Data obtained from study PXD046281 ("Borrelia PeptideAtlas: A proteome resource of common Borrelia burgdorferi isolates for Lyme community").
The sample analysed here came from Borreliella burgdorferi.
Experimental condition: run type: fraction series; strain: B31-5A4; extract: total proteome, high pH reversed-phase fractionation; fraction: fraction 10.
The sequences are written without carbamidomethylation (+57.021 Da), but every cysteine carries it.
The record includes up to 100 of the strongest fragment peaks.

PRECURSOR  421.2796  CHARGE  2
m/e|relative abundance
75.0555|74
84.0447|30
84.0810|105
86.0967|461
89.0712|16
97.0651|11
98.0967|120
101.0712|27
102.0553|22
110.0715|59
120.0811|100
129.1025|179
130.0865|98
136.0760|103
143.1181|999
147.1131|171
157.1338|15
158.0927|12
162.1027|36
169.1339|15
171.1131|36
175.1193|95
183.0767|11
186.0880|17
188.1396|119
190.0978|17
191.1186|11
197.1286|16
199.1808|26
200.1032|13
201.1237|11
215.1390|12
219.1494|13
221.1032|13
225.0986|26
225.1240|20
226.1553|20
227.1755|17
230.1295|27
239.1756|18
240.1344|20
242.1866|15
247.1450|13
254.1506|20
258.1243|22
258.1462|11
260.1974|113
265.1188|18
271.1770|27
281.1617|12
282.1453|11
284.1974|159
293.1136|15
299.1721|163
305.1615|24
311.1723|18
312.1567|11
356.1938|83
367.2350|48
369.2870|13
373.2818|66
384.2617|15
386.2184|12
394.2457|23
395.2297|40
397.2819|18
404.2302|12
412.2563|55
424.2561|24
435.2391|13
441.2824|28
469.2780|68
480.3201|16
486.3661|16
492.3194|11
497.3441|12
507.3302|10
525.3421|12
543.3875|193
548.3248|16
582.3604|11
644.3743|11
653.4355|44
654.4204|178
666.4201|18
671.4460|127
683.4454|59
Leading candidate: [+42.0106]-KANLLIK (99%)
Modifications: acetylation on the N-terminus
Formula: C39H72N10O10
Precursor mass error: +1.6 ppm
Explained intensity: 60%
Bonds covered: 5 of 6
Precursor neutral mass: 840.545 Da
Order taken from the database: A2-N3
Fragment assignments:
147.1131	y(1)
260.1974	y(2)
373.2818	y(3)
486.3661	y(4)
671.4460	y(6)
171.1131	b(1)
356.1938	b(3)
469.2780	b(4)
582.3604	b(5)
129.1025	y(1)-H2O
130.0865	y(1)-NH3
242.1866	y(2)-H2O
654.4204	y(6)-NH3
225.1240	b(2)-NH3
143.1181	a(1)
441.2824	a(4)
158.0927	internal-AN-CO
186.0880	internal-AN
199.1808	internal-LL-CO
227.1755	internal-LL
299.1721	internal-ANL
412.2563	internal-ANLL
84.0810	imm K-NH3
86.0967	imm L/I